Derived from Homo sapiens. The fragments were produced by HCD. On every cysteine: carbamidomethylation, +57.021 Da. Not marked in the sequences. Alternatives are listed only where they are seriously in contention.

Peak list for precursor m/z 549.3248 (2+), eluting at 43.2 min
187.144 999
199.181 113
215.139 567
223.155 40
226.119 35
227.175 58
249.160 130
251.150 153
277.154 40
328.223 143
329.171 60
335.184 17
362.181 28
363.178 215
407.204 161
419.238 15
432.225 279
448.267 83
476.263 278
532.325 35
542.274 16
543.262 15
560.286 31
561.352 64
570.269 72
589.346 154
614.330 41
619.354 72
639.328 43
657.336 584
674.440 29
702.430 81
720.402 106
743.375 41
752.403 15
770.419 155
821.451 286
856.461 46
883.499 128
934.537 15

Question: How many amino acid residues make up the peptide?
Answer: 9 residues long.

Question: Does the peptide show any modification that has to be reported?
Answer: Negative.

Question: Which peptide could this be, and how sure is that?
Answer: TIILPQHLY [99%]

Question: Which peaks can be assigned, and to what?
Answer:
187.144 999 a_2
199.181 113 int. II-CO
215.139 567 b_2
223.155 40 int. HL-CO
226.119 35 int. PQ
227.175 58 int. II
249.160 130 unassigned
251.150 153 int. HL
277.154 40 y_2-H2O
328.223 143 b_3
329.171 60 y_5 2+
335.184 17 unassigned
362.181 28 unassigned
363.178 215 int. PQH
407.204 161 unassigned
419.238 15 unassigned
432.225 279 y_3
448.267 83 unassigned
476.263 278 int. LPQH
532.325 35 unassigned
542.274 16 y_4-H2O
543.262 15 y_4-NH3
560.286 31 y_4
561.352 64 unassigned
570.269 72 unassigned
589.346 154 unassigned
614.330 41 unassigned
619.354 72 unassigned
639.328 43 unassigned
657.336 584 y_5
674.440 29 unassigned
702.430 81 unassigned
720.402 106 unassigned
743.375 41 unassigned
752.403 15 unassigned
770.419 155 y_6
821.451 286 unassigned
856.461 46 unassigned
883.499 128 y_7
934.537 15 unassigned

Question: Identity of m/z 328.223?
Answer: That's b_3 at m/z 328.223, in other words the first 3 residues (TII), charge 1+.

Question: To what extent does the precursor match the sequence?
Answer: With a calculated m/z of 549.3213, the error comes to +6.3 ppm.

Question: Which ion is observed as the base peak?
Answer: Identity of m/z 187.144: a_2 - the first 2 residues (TI), charge 1+, minus CO.